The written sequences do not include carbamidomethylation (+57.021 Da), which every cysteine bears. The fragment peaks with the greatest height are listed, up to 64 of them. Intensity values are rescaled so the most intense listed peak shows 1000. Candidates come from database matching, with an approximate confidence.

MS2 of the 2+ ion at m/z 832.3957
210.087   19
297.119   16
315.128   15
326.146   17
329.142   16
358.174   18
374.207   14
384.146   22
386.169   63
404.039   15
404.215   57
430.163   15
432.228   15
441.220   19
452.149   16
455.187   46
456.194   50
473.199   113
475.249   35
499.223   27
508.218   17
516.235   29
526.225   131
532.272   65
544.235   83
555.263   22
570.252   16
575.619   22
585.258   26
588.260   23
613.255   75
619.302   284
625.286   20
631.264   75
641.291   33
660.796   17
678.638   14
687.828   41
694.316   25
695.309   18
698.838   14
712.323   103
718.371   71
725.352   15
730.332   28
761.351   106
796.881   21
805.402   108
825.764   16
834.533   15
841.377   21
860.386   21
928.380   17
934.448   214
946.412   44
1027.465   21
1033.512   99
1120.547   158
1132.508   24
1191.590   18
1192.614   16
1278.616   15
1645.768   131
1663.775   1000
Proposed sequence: AAEGGSASVESVSGADAAK
Confidence in the match: confident
Chemical formula: C66H110N20O30 | Calculated mass: 1662.7697 Da | Cleavages seen: 14 of 18 | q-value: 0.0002 | Precursor neutral mass: 1662.777 Da
Peak labels: {"int AEGG": 315.128, "b4": 329.142, "a5": 358.174, "b5": 386.169, "y4": 404.215, "b6-H2O": 455.187, "b6": 473.199, "y5": 475.249, "b7-H2O": 526.225, "y6": 532.272, "b7": 544.235, "b8-H2O": 613.255, "y7": 619.302, "b8": 631.264, "y16-H2O²⁺": 687.828, "b9-H2O": 712.323, "y8": 718.371, "b9": 730.332, "y17²⁺": 761.351, "y18²⁺": 796.881, "y9": 805.402, "b10-H2O": 841.377, "y10": 934.448, "b11": 946.412, "b12-H2O": 1027.465, "y11": 1033.512, "y12": 1120.547, "b13": 1132.508, "y13": 1191.590, "y14": 1278.616, "p": 1663.775}

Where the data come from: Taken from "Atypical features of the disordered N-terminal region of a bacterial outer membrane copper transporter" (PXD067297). Sample species: Caulobacter vibrioides NA1000. The protease used was trypsin. Measured on timsTOF Pro.